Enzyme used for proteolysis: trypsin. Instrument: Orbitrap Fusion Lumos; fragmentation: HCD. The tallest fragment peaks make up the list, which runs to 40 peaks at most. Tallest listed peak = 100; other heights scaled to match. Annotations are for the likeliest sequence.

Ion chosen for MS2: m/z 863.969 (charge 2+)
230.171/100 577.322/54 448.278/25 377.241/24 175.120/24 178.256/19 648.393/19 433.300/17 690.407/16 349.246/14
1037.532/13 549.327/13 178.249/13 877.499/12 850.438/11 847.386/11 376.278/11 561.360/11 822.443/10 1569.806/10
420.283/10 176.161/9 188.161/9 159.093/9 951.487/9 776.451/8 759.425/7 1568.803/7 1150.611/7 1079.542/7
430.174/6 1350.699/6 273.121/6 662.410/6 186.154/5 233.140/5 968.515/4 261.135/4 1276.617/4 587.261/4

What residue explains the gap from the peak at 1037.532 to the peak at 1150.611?
With a residue mass of 113.084, leucine or isoleucine (L/I) matches the gap of 113.079.

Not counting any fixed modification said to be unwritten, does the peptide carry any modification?
Yes, the peptide bears a TMT 6/10/11-plex tag on the N-terminus, carbamidomethylation on C5 and a TMT 6/10/11-plex tag on K11.

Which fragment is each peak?
230.171 (tag ion), 273.121 (internal SQG), 349.246 (a1), 376.278 (y1), 377.241 (b1), 420.283 (a2), 433.300 (y2), 448.278 (b2), 549.327 (a3), 561.360 (y3), 577.322 (b3), 648.393 (y4), 662.410 (a4), 690.407 (b4), 759.425 (y5-NH3), 776.451 (y5), 822.443 (a5), 850.438 (b5), 877.499 (y6), 951.487 (b6), 1037.532 (y7), 1079.542 (b7), 1150.611 (y8), 1276.617 (b9-H2O), 1350.699 (y10)

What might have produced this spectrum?
- (tmt)-FAELC(cam)TQSQGK(tmt) [0.99]

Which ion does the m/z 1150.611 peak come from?
That's y8 at m/z 1150.611, in other words the last 8 residues (LCTQSQGK), charge 1+.

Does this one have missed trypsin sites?
The peptide contains none.

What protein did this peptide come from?
Nucleotide-binding protein Dhaf_4722 (Dhaf_4722, B8FYW5), residues 45 to 55.

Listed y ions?
y1, y2, y3, y4, y5, y6, y7, y8 and y10.